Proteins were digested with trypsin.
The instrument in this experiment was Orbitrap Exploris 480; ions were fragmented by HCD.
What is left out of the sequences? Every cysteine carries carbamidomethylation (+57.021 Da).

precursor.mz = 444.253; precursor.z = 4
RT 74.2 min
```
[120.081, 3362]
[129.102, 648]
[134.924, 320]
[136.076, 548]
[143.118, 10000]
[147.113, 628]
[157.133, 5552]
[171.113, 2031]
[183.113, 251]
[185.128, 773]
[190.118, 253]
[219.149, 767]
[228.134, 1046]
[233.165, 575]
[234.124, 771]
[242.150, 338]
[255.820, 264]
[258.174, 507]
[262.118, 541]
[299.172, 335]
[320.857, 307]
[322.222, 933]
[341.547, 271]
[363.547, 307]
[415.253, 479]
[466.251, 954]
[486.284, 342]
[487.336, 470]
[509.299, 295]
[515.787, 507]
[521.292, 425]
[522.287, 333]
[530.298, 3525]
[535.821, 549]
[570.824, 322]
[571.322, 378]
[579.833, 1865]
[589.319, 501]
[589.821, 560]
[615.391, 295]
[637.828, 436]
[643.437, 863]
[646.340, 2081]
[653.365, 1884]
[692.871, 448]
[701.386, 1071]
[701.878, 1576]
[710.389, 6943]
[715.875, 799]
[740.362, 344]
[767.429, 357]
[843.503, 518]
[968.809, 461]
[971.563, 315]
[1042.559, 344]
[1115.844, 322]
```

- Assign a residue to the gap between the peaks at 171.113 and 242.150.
  Subtraction gives 71.037, which matches the residue mass of alanine (A) (71.037).

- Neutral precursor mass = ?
  Evaluating 4 × (m/z − 1.00728) gives 1772.983 Da.

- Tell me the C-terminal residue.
  K = lysine.

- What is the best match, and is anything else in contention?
  GIAINFVTEADRRALK, near certain

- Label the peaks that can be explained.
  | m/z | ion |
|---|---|
| 120.081 | imm. F |
| 129.102 | y1-H2O |
| 143.118 | a2 |
| 147.113 | y1 |
| 157.133 | internal-IA-CO |
| 171.113 | b2 |
| 185.128 | internal-IA |
| 228.134 | internal-IN |
| 234.124 | internal-NF-CO |
| 242.150 | b3 |
| 262.118 | internal-NF |
| 299.172 | internal-AIN |
| 322.222 | y5^2 |
| 415.253 | y7^2 |
| 487.336 | y4 |
| 521.292 | y9-H2O^2 |
| 530.298 | y9^2 |
| 570.824 | y10-H2O^2 |
| 571.322 | y10-NH3^2 |
| 579.833 | y10^2 |
| 643.437 | y5 |
| 653.365 | y11^2 |
| 701.386 | y12-H2O^2 |
| 701.878 | y12-NH3^2 |
| 710.389 | y12^2 |
| 1042.559 | y9-NH3 |

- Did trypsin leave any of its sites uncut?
  Cleavage was missed after R12 and R13, for a total of 2.